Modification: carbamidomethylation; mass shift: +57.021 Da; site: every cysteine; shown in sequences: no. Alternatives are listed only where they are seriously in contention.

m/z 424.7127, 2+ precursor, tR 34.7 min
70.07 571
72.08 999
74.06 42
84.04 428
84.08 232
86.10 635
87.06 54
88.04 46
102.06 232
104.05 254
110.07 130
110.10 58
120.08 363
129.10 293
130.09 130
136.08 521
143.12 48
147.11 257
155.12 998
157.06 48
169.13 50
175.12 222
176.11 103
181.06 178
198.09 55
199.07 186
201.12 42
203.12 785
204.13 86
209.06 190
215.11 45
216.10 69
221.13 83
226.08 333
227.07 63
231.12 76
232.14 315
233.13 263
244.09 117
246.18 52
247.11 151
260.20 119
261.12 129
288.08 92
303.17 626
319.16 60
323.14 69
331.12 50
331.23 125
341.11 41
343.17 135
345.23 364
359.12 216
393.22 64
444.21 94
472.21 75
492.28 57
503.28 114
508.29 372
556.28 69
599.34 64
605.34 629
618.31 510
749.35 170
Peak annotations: 72.08 = immonium V; 84.08 = immonium K-17; 86.10 = immonium L/I; 88.04 = immonium D; 104.05 = immonium M; 129.10 = y1-18; 130.09 = y1-17; 147.11 = y1; 203.12 = a2; 231.12 = b2; 244.09 = GDA internal; 260.20 = y2; 288.08 = DGD internal; 331.23 = y3; 359.12 = DGDA internal; 503.28 = y5; 618.31 = y6; 749.35 = y7
Peptide call: VMDGDALK (highly likely, 95%)
Modifications: none; Mass error: -0.1 ppm; Bonds covered: 6 of 7; Source protein: Putative polysaccharide biosynthesis protein (PBR_2420, D8DUM1); Precursor neutral mass: 847.411 Da; Order taken from the database: G4-D5

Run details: The sample originates from Segatella baroniae B14. Sample conditions: strain: B14; material: cells; medium: M2-B. Proteins were cut into peptides with trypsin. Which instrument and fragmentation? Q Exactive HF and HCD.